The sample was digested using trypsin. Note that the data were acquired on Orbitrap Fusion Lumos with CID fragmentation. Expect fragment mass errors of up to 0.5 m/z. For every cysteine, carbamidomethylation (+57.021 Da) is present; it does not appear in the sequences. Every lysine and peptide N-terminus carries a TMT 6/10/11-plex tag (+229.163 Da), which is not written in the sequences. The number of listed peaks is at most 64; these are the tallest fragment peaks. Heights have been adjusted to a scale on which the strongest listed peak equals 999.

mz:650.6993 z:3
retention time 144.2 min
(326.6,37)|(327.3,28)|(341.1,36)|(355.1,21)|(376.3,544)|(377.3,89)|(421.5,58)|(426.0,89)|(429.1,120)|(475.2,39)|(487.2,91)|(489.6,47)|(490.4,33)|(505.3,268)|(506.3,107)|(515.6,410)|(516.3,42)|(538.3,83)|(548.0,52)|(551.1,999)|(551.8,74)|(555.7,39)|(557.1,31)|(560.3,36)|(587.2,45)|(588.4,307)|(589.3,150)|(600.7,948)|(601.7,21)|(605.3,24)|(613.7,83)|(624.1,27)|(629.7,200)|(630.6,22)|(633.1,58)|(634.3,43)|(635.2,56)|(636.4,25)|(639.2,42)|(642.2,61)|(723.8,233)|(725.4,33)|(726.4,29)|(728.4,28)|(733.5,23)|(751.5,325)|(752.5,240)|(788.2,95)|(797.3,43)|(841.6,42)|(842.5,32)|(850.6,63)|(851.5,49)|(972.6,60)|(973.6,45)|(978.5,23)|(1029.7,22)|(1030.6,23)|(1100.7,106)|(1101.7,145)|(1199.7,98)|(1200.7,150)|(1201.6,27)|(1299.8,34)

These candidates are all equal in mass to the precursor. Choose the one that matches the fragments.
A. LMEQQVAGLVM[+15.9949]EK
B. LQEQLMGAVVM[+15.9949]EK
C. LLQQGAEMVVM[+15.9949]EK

B

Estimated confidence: near certain, 99%
Fragment annotation: 376.3 (y1), 377.3 (y1 isotope), 426.0 (y5 2+), 487.2 (b6 2+), 505.3 (y2), 506.3 (y2 isotope), 515.6 (b7 2+), 551.1 (b8 2+), 600.7 (b9 2+), 723.8 (b11 2+), 728.4 (b4), 733.5 (y4-H2O), 751.5 (y4), 788.2 (b12 2+), 841.6 (b5), 850.6 (y5), 972.6 (b6), 973.6 (b6 isotope), 978.5 (y7), 1029.7 (b7), 1100.7 (b8), 1199.7 (b9)